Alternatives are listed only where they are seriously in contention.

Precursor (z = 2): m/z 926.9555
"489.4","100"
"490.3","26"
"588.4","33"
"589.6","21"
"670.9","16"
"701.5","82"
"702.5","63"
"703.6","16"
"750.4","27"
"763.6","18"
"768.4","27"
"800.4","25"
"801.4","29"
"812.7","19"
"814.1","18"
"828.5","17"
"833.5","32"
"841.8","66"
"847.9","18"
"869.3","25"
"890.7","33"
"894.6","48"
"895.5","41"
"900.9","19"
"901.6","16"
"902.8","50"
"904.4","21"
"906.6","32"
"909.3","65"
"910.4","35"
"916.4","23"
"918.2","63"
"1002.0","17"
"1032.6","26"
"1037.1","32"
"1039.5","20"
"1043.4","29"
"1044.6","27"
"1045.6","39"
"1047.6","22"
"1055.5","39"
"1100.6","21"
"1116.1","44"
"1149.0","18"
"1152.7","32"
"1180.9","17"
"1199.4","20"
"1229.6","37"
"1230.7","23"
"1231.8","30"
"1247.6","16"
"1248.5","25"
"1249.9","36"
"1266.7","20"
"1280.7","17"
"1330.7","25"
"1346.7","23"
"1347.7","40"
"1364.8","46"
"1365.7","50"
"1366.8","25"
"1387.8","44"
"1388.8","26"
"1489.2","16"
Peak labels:
y4	489.4
y4 isotope	490.3
y5	588.4
y6	701.5
y7	800.4
precursor-H2O++	918.2
b10	1152.7
y10	1229.6
y10 isotope	1230.7
b11-H2O	1247.6
y11	1330.7
b12-H2O	1346.7
b12-NH3	1347.7
b12	1364.8
y12	1387.8
y12 isotope	1388.8
First choice: GNFM[Oxidation]GTWDQVLVNSLR, confident, 99%
Modifications: oxidation on M4 | Share of listed intensity explained: 32% | Cleavages seen: 7 of 15 | Measured neutral mass: 1851.896 Da | Residues whose order the peaks leave open: G1-M4, W7-Q9, N13-R16

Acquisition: The study's record names Bathymodiolus thermophilus and Bathymodiolus azoricus. Sample details: material: gill tissue. enzyme=trypsin. Fragment tolerance: 0.5 m/z.